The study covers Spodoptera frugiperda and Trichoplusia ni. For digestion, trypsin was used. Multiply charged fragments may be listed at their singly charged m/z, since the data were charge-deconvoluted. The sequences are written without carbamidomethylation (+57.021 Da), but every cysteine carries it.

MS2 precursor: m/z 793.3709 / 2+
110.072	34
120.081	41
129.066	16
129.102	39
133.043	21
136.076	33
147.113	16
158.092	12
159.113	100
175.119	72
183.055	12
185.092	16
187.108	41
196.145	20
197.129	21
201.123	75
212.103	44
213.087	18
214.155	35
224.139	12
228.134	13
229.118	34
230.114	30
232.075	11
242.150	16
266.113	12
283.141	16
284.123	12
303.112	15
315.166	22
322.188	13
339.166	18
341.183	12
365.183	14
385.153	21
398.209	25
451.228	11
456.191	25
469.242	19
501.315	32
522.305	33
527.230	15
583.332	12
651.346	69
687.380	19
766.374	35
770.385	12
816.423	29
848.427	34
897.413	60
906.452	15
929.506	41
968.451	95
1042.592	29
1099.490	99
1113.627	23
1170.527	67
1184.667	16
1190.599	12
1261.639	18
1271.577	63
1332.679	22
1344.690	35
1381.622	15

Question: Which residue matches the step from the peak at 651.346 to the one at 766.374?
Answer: It works out to 115.028, which fits aspartate (D) (residue mass 115.027).

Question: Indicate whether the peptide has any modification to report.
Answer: The answer is no.

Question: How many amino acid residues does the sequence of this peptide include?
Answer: Number of residues: 14.

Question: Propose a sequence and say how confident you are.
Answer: SVQTAMAMDESLFR (99%)

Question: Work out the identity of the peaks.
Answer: 120.081: immonium F, 158.092: y1-NH3, 159.113: a2, 175.119: y1, 187.108: b2, 201.123: int. SL, 212.103: int. QT-H2O, 228.134: int. VQ, 230.114: int. QT, 315.166: b3, 322.188: y2, 469.242: b5-H2O, 522.305: y4, 651.346: y5, 766.374: y6, 897.413: y7, 968.451: y8, 1099.490: y9, 1170.527: y10, 1271.577: y11, 1381.622: y12-H2O